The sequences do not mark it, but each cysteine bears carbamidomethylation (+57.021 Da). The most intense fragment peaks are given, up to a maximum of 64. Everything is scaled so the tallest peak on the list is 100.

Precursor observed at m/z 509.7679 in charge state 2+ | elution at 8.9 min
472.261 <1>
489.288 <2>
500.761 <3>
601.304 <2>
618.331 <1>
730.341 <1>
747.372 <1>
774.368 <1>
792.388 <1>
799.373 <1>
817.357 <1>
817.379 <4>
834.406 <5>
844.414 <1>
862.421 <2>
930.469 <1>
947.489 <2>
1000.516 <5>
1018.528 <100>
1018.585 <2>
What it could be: {"ALSEETGRR": "high, 99%"}
Modifications: none; Explained intensity: 90%; Backbone bonds with an ion: 6 of 8; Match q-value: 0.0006; Protein match: Bifunctional protein PutA (putA, A0A0H3C5Q1); Neutral mass: 1017.521 Da
Fragment matches: y4 = 489.288, y5 +E = 618.331, y6 +E = 747.372, y7 +S = 834.406, y8 +L = 947.489, b8 = 844.414, y4-NH3 = 472.261, y5-NH3 = 601.304, y6-NH3 = 730.341, y7-NH3 = 817.379, y8-NH3 = 930.469, parent-H2O++ = 500.761, parent = 1018.528

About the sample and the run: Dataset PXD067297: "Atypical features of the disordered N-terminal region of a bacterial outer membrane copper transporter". Taxonomy: Caulobacter vibrioides NA1000. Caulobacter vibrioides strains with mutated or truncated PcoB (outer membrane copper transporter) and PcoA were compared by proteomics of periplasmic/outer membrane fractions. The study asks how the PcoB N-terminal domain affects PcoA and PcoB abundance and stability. Sample details: strain: NA1000; medium: PYE. The protease used was trypsin. The spectra were recorded on timsTOF Pro.